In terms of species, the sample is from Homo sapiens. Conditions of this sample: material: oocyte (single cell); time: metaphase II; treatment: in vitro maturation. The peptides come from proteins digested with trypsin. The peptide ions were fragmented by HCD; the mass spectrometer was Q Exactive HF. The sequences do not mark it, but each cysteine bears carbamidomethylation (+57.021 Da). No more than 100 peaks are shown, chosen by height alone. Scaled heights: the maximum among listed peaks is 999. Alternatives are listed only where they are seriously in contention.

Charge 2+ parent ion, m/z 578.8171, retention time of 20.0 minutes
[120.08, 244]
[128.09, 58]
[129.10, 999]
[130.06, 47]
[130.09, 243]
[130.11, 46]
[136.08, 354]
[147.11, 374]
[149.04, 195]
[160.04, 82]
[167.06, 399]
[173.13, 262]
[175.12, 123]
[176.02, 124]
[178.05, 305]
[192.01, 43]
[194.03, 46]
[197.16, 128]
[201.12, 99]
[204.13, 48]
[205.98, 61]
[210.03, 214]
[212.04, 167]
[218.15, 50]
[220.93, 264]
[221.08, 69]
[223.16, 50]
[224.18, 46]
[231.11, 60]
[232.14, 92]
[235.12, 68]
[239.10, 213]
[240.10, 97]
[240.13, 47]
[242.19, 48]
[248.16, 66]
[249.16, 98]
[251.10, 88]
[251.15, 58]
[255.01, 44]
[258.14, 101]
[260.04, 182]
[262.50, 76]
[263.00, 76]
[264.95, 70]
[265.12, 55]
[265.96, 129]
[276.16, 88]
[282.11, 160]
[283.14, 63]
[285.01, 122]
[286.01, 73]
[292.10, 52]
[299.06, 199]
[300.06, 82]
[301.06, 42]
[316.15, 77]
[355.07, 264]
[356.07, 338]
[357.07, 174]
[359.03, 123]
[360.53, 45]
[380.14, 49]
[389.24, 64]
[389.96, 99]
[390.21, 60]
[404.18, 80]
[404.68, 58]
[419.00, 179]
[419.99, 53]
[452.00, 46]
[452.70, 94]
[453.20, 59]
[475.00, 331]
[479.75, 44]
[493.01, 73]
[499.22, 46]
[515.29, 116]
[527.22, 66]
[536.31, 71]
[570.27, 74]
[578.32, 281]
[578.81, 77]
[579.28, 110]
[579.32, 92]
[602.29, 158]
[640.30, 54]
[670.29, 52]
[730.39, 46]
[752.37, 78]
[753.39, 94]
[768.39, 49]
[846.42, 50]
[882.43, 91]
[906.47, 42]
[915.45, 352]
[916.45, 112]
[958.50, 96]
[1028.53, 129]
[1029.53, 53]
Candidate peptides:
* KIYTDFIEK - confident
Mods: none
Molecular formula: C55H85N11O16
Precursor error: +1.8 ppm
Share of listed intensity explained: 28%
Peak assignments: 147.11 [y1] | 276.16 [y2] | 389.24 [y3] | 536.31 [y4] | 915.45 [y7] | 1028.53 [y8] | 242.19 [b2] | 768.39 [b6] | 129.10 [y1-H2O] | 130.09 [y1-NH3] | 258.14 [y2-H2O] | 224.18 [b2-H2O] | 578.81 [precursor^2+] | 120.08 [immonium F] | 136.08 [immonium Y] | 130.11 [y1-H2O iso1] | 916.45 [y7 iso1] | 1029.53 [y8 iso1]